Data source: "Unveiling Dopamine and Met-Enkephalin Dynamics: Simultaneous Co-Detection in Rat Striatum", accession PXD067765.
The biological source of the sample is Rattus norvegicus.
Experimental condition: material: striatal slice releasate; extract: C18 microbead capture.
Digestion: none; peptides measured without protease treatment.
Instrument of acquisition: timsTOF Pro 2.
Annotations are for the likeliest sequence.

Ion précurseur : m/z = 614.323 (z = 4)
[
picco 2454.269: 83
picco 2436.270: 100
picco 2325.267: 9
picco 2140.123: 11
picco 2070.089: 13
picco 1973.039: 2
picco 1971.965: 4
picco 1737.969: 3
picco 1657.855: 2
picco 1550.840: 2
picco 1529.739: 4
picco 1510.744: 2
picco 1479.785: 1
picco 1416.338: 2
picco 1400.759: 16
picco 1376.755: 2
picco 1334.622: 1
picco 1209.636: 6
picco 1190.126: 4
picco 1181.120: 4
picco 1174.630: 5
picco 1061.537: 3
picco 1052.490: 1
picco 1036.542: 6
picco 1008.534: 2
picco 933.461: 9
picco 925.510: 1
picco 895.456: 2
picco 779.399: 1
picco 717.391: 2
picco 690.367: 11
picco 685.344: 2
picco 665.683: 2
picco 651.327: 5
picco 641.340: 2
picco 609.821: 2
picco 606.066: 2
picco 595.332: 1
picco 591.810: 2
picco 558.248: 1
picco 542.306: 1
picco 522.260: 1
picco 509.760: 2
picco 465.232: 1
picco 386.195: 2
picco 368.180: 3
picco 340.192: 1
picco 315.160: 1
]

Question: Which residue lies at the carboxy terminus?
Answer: G (glycine).

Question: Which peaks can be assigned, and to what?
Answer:
315.160 b3
368.180 b4-H2O
386.195 b4
465.232 b13 3+
522.260 b6-H2O
609.821 p-H2O 4+
651.327 b7-NH3
665.683 b18 3+
690.367 y18 3+
717.391 y6
779.399 b8-H2O
925.510 b9
933.461 y8
1036.542 b10-H2O
1061.537 y9
1174.630 y10
1181.120 b21-H2O 2+
1190.126 b21 2+
1400.759 y12
1529.739 y13
1657.855 y14
1971.965 y17
2140.123 y19
2325.267 y21
2454.269 p

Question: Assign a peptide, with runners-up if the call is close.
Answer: EGKAPGKEKEPELKSETRQQKG
Estimated probability: 99%

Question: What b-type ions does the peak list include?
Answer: b3, b4, b9, b13, b18 and b21.

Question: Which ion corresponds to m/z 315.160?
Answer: m/z 315.160 is identified as b3, representing the first 3 residues (EGK), charge 1+.

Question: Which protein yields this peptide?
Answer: Microtubule-associated protein 1A (Map1a, P34926), residues 1318 to 1339 (shared; other genes: 2).